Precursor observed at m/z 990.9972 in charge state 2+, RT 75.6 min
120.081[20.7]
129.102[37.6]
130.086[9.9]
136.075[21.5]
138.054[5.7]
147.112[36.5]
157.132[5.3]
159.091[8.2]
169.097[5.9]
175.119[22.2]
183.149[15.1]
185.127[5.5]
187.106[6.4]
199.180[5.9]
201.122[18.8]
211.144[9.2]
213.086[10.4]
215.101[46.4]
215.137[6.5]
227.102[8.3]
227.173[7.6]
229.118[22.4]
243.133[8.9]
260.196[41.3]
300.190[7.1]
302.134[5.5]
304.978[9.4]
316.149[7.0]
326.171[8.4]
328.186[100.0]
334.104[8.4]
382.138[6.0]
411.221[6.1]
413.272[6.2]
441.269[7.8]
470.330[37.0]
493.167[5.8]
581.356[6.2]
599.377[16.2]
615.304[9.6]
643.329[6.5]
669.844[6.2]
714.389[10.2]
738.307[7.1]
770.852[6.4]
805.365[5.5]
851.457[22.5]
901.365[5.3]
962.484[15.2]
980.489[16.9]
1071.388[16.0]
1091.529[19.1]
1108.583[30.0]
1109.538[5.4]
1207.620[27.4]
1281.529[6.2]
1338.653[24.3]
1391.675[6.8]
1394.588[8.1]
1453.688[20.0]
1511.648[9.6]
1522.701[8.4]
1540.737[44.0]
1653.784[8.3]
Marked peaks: 147.112 y1, 260.196 y2, 470.330 y4, 599.377 y5, 714.389 y6, 851.457 y7, 980.489 y8, 1108.583 y9, 1207.620 y10, 1338.653 y11, 669.844 y11(2+), 1453.688 y12, 1540.737 y13, 770.852 y13(2+), 1653.784 y14, 215.101 b2, 328.186 b3, 441.269 b4, 643.329 b6, 1511.648 b13, 129.102 y1-H2O, 130.086 y1-NH3, 581.356 y5-H2O, 962.484 y8-H2O, 1091.529 y9-NH3, 1522.701 y13-H2O, 187.106 a2, 300.190 a3, 413.272 a4, 183.149 internal PI-CO, 199.180 internal LL-CO, 201.122 internal LS, 211.144 internal PI, 227.102 internal EP, 227.173 internal LL, 229.118 internal DL, 316.149 internal LSD, 334.104 internal SDM
Match: VDLLSDMVQEHDEPILK (99%)
Mods: none; Formula: C86H141N21O30S; Monoisotopic mass: 1979.9874 Da; Error: -3.8 ppm; Intensity explained: 76%; Bonds covered: 14 of 16; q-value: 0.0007; Taxon: Mus musculus; Measured neutral mass: 1979.980 Da

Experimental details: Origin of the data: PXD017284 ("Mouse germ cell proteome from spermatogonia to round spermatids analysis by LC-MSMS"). Taxon: Mus musculus. The sample: material: male germ cells; fraction: fraction 1. The sample was digested using trypsin. For these measurements the instrument was Q Exactive HF and fragmentation was done by HCD.